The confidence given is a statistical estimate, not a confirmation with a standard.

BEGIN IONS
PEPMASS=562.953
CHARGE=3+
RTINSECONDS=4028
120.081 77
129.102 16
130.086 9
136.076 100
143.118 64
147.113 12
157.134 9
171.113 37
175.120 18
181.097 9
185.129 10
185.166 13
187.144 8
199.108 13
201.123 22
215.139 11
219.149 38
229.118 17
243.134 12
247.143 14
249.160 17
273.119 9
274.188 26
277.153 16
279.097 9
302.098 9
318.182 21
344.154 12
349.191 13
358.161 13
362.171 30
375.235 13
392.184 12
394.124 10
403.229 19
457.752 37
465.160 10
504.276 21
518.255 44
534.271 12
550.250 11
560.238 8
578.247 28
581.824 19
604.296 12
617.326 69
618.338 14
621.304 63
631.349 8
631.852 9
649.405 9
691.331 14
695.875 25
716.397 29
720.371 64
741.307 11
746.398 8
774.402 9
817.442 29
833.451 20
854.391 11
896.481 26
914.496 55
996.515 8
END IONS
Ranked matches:
1. IADDYLYIVSNAAMK - 99%
Monoisotopic mass: 1685.8335 Da
Intensity explained: 32%
Bond coverage: 9 of 14
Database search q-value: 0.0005
Protein: Aminomethyltransferase (PSYICH_LOCUS4808, A0A9P0CNX5)
Precursor neutral mass: 1685.837 Da
Stretches of unproven order: I1-A2, D3-Y5, N11-A12, A13-M14
Peak labels: 136.076 -> Y immonium, 720.371 -> y7+, 621.304 -> y6+, 578.247 -> b5+, 833.451 -> y8+, 129.102 -> y1-H2O+, 691.331 -> b6+, 349.191 -> y3+, 147.113 -> y1+, 534.271 -> y5+, 392.184 -> int DYL, 854.391 -> b7+, 550.250 -> a5+, 185.129 -> b2+, 394.124 -> int DDY, 465.160 -> int ADDY, 273.119 -> int SNA, 157.134 -> a2+, 302.098 -> int ADD, 130.086 -> y1-NH3+, 996.515 -> y9+, 560.238 -> b5-H2O+

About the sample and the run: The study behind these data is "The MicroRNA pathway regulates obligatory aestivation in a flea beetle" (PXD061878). The sample was prepared from Psylliodes chrysocephalus. The sample: material: whole body, adult females (pool of 4). Proteins were digested with trypsin. The instrument was Q Exactive, and the fragmentation method was HCD.